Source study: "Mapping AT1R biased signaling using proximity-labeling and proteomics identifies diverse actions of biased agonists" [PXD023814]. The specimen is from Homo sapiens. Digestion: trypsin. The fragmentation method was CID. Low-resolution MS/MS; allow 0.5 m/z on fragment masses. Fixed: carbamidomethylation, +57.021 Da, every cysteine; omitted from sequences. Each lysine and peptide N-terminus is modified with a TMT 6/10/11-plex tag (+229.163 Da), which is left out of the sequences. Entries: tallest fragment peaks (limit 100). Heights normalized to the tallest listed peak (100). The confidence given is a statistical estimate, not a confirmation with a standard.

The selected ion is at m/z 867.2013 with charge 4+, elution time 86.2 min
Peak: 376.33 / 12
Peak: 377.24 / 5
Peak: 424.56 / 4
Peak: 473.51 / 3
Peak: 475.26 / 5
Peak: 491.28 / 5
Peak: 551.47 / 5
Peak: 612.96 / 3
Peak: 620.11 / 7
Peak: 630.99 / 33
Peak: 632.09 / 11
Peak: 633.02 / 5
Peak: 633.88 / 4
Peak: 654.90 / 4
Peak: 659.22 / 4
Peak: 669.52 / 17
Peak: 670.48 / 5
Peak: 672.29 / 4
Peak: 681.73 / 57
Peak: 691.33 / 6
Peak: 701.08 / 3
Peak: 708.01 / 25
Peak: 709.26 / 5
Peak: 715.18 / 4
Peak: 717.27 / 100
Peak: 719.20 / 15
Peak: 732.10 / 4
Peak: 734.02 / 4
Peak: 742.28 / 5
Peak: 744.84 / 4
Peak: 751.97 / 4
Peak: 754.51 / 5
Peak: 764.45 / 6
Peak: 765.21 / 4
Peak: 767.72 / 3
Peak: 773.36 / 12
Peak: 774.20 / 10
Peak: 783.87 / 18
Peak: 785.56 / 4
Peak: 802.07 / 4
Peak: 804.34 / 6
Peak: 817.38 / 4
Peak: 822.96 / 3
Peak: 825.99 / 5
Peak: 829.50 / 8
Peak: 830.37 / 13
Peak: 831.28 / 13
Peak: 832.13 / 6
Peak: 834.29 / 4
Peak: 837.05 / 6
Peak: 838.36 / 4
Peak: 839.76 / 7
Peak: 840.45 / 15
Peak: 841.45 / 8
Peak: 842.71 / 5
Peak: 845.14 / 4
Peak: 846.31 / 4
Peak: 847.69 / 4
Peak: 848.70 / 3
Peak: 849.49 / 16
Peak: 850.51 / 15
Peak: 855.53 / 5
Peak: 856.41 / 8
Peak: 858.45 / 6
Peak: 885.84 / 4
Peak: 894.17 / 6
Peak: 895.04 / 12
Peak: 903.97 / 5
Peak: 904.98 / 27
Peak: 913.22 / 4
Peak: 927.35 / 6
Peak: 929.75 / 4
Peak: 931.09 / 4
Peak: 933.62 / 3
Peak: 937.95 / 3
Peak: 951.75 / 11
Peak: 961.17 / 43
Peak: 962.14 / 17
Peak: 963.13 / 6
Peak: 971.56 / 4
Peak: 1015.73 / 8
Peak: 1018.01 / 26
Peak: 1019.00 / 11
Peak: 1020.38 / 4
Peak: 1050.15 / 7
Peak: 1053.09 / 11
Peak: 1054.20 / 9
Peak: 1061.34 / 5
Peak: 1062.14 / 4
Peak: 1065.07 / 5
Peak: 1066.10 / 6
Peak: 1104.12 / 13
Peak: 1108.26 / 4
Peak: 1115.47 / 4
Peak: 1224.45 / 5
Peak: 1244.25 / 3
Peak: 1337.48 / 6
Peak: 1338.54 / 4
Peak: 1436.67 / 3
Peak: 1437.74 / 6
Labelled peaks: 717.27 [y10 2+] | 681.73 [y9 2+] | 961.17 [b14 2+] | 630.99 [y8 2+] | 1018.01 [b15 2+] | 669.52 [b9 2+] | 830.37 [y12 2+ or y5-H2O] | 773.36 [y11 2+] | 376.33 [y1] | 1053.09 [b16 2+] | 1015.73 [y15 2+] | 1337.48 [b9] | 1224.45 [b8] | 475.26 [y2] | 1061.34 [b7] | 1338.54 [b9 isotope] | 817.38 [b5] | 1436.67 [b10]
Candidates, best first: {"SEEELEDYIVEIEILATCDHPYIVK": "99%"}
Precursor error: +2.4 ppm | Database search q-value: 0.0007 | Protein: Serine/threonine-protein kinase 10 (STK10, O94804) | Species: Homo sapiens | Measured neutral mass: 3464.776 Da | Residues the ladder does not order: S1-L5, E6-D7, E11-I14, C18-I23